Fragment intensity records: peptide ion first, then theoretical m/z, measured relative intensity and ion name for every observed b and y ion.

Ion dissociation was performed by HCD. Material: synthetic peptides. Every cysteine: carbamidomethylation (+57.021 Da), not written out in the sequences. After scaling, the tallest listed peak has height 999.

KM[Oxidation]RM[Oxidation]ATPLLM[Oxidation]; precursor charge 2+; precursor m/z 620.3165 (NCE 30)
166.053; 999 y1+
279.137; 969 y2+
376.183; 40 b6++
392.221; 50 y3+
424.710; 40 b7++
432.239; 30 b3+
481.252; 649 b8++
489.274; 689 y4+
537.794; 939 b9++
590.322; 80 y5+
650.311; 70 b5+
751.359; 270 b6+
961.496; 380 b8+
1074.580; 240 b9+

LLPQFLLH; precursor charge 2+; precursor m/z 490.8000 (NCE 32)
156.077; 999 y1+
227.175; 210 b2+
269.161; 170 y2+
377.716; 949 y6++
529.313; 380 y4+
599.355; 290 b5+
657.372; 140 y5+
754.425; 420 y6+

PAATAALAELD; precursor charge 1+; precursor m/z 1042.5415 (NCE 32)
169.097; 210 b2+
240.134; 639 b3+
247.129; 40 y2+
341.182; 420 b4+
412.219; 480 b5+
483.256; 999 b6+
596.340; 410 b7+
667.377; 220 b8+
796.420; 180 b9+
909.504; 40 b10+

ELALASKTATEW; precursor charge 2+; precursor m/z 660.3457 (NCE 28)
205.097; 739 y1+
243.134; 649 b2+
314.171; 879 b3+
334.140; 100 y2+
357.213; 20 b7++
427.255; 150 b4+
435.187; 50 y3+
498.292; 100 b5+
503.764; 30 y9++
506.225; 20 y4+
539.282; 20 y10++
585.324; 40 b6+
607.272; 60 y5+
713.419; 20 b7+
735.367; 140 y6+
814.467; 30 b8+
822.399; 669 y7+
885.504; 60 b9+
893.436; 999 y8+
986.552; 80 b10+
1006.520; 400 y9+
1077.557; 400 y10+
1115.594; 140 b11+